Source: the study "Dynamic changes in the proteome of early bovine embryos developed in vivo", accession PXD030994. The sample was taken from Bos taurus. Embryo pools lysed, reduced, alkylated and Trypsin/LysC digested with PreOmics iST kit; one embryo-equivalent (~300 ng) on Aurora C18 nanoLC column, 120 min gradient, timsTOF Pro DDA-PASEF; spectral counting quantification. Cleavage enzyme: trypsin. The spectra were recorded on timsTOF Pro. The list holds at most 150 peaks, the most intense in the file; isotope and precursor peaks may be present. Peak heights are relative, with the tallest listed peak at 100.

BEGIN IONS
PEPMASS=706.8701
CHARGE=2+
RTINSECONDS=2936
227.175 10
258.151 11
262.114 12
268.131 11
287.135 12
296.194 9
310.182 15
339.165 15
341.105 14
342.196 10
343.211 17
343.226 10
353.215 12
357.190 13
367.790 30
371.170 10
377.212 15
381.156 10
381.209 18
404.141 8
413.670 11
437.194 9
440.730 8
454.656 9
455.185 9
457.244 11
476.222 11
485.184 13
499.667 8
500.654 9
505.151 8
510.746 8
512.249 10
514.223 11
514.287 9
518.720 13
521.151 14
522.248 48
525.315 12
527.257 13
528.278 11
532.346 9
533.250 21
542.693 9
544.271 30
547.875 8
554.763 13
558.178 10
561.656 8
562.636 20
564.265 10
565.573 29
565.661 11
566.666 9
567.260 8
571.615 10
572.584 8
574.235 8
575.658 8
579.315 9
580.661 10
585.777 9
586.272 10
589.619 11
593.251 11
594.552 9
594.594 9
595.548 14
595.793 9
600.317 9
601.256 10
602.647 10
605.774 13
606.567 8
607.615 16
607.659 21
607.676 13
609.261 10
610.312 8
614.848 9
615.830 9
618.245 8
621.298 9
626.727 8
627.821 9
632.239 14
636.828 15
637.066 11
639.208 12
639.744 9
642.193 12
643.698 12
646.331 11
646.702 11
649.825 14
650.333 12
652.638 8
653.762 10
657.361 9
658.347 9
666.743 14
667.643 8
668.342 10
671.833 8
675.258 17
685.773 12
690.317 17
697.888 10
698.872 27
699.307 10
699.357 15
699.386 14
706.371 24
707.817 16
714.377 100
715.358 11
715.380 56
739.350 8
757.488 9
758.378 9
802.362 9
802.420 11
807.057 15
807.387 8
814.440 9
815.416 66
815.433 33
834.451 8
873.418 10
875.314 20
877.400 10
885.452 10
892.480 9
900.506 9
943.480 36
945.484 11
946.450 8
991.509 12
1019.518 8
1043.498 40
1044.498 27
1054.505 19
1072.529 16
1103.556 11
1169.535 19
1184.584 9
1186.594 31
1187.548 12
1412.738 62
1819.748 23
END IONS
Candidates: {"LLDQQTGLYAYK": 0.99}
PTMs: none
Precursor error: -6.4 ppm
Explained intensity: 23%
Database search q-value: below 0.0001
Assigned peaks: 714.377 = y6 | 1412.738 = parent | 715.380 = y6+i | 943.480 = y8 | 815.433 = y7 | 1186.594 = y10 | 544.271 = y4 | 1054.505 = y9-NH3 | 1169.535 = y10-NH3 | 381.209 = y3 | 699.357 = b6 | 527.257 = y4-NH3 | 287.135 = int(QTG) | 1103.556 = b10 | 342.196 = b3 | 227.175 = b2 | 657.361 = y5 | 739.350 = b7-NH3